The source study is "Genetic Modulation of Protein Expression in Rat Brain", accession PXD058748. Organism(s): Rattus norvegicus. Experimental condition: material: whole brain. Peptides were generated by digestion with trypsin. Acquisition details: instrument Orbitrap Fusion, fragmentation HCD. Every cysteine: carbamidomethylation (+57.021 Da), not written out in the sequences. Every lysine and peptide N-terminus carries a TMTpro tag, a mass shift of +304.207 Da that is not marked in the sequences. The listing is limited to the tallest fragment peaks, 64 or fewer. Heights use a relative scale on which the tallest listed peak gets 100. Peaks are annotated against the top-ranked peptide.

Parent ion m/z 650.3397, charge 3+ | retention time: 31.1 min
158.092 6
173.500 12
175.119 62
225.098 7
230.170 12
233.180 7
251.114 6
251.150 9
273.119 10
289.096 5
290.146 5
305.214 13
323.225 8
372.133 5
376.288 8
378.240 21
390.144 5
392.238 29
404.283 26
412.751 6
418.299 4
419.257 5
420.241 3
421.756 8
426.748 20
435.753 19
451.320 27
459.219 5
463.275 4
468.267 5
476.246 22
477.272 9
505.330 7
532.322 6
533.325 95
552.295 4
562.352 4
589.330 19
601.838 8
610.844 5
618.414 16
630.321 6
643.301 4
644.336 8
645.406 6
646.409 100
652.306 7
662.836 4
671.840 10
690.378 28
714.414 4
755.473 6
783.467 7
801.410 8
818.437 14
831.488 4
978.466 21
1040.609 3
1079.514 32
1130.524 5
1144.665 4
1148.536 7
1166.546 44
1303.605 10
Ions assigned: 175.119 [y(1)]; 290.146 [y(2)]; 476.246 [y(4)]; 589.330 [y(5)]; 690.378 [y(6)]; 818.437 [y(7)]; 978.466 [y(8)]; 1079.514 [y(9)]; 1166.546 [y(10)]; 1303.605 [y(11)]; 652.306 [y(11) 2+]; 404.283 [b(1)]; 533.325 [b(2)]; 646.409 [b(3)]; 783.467 [b(4)]; 392.238 [b(4) 2+]; 435.753 [b(5) 2+]; 630.321 [b(8) 2+]; 158.092 [y(1)-NH3]; 273.119 [y(2)-NH3]; 459.219 [y(4)-NH3]; 801.410 [y(7)-NH3]; 1148.536 [y(10)-H2O]; 643.301 [y(11)-H2O 2+]; 426.748 [b(5)-H2O 2+]; 477.272 [b(6)-H2O 2+]; 671.840 [b(9)-H2O 2+]; 376.288 [a(1)]; 505.330 [a(2)]; 618.414 [a(3)]; 755.473 [a(4)]; 644.336 [precursor-H2O 3+]; 225.098 [internal-HS]; 251.150 [internal-LH]; 289.096 [internal-CQ]; 372.133 [internal-TCQ-H2O]; 390.144 [internal-TCQ]; 305.214 [tag ion]
Candidate: VELHSTCQTISVDR [0.99]
Formula: C75[13C]7H138N22[15N]2O28S
Mass error: -1.8 ppm
Bond coverage: 12 of 13
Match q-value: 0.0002
Neutral mass: 1947.997 Da
Residues the ladder does not order: S11-V12